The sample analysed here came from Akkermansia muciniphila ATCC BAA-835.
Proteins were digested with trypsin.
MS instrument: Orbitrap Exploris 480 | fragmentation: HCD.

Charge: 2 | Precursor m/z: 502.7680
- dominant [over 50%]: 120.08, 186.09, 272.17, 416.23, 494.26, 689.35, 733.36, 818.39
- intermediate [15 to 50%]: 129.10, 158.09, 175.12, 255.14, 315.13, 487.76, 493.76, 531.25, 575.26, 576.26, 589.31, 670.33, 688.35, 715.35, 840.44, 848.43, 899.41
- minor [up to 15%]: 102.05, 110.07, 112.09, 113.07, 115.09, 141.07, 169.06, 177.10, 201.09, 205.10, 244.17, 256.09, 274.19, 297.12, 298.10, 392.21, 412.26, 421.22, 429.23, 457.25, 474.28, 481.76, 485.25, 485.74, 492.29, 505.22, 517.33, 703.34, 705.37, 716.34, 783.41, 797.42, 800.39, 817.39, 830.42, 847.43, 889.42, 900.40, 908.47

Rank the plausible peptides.
FGLRDGSPR (0.99)

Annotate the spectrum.
immonium R-17 at 112.09; immonium F at 120.08; y1-17 at 158.09; y1 at 175.12; a2 at 177.10; b2 at 205.10; y2-17 at 255.14; y2 at 272.17; y7-17(2+) at 392.21; y4 at 416.23; b4 at 474.28; prec-18(2+) at 493.76; prec-17(2+) at 494.26; y5 at 531.25; b5 at 589.31; y6-17 at 670.33; a7 at 705.37; b7-18 at 715.35; b7-17 at 716.34; b7 at 733.36; y7-17 at 783.41; b8 at 830.42; y8-17 at 840.44